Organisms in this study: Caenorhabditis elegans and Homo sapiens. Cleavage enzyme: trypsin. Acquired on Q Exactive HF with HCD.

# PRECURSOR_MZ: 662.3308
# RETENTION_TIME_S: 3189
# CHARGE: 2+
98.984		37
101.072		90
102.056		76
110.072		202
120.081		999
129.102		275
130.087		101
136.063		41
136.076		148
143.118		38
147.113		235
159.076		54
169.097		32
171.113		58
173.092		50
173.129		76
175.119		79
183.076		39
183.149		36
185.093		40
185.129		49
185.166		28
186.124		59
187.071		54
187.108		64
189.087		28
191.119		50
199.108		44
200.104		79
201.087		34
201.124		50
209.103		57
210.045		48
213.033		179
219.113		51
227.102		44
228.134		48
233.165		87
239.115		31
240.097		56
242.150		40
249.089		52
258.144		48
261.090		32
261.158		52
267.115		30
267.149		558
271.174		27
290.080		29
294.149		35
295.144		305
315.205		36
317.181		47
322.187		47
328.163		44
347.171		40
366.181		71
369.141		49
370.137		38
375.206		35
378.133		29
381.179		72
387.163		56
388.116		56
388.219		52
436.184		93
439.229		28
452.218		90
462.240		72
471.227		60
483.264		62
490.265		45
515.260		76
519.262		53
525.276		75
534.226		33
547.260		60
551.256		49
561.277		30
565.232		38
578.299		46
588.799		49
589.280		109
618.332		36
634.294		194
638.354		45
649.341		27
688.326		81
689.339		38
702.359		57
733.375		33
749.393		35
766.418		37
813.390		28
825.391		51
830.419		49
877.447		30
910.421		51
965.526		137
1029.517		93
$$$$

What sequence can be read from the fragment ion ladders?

Precursor: m/z 662.3308; charge: 2+; neutral mass: 1322.647 Da.

y series | from C-terminus | start H2O + H+ (19.018):
y1 147.113: +128.095 = K
y2 294.149: +147.036 = M(+15.99)
y3 381.179: +87.030 = S
y4 452.218: +71.039 = A
y5 589.280: +137.062 = H
y6 702.359: +113.079 = L/I
y7 830.419: +128.060 = Q
y9 1029.517: +199.098 = a mass that would fit A + Q
Beyond the last y ion, up to the whole peptide (MH+): 294.14 = tentatively F + F

The b ions, taken from the N-terminus, build up from a proton (1.007):
b2 295.144: +294.137 = tentatively F + F
b3 366.181: +71.037 = A

Given the precursor mass, the b ion at 366.181 and the y ion at 830.419 break bonds that are 128.06 apart: Q

So far the sequence reads (294.137 Da)AQQLHASM[Oxidation]K, with masses in place of the unread parts. Read L as L or I.

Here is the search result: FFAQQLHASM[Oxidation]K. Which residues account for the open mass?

- FF: calculated 294.137, observed 294.137
Peptide mass: 1322.644 Da (calculated).

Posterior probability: 99%
Fragment ions:
| m/z | ion |
|---|---|
| 147.113 | y1 +K |
| 294.149 | y2 +M[Oxidation] |
| 381.179 | y3 +S |
| 452.218 | y4 +A |
| 589.280 | y5 +H |
| 702.359 | y6 +L |
| 830.419 | y7 +Q |
| 1029.517 | y9 +AQ |
| 515.260 | y9²⁺ |
| 588.799 | y10²⁺ +F |
| 295.144 | b2 +FF |
| 366.181 | b3 +A |
| 129.102 | y1-H2O |
| 130.087 | y1-NH3 |
| 317.181 | y3-CH4SO |
| 388.219 | y4-CH4SO |
| 525.276 | y5-CH4SO |
| 766.418 | y7-CH4SO |
| 813.390 | y7-NH3 |
| 471.227 | y8-NH3²⁺ |
| 483.264 | y9-CH4SO²⁺ |
| 267.149 | a2 |
| 159.076 | AS internal |
| 191.119 | FA-CO internal |
| 200.104 | AQ internal |
| 209.103 | HA internal |
| 219.113 | FA internal |
| 242.150 | QL internal |
| 322.187 | LHA internal |
| 328.163 | AQQ internal |
| 347.171 | FAQ internal |
| 101.072 | Q immonium |
| 110.072 | H immonium |
| 120.081 | F immonium |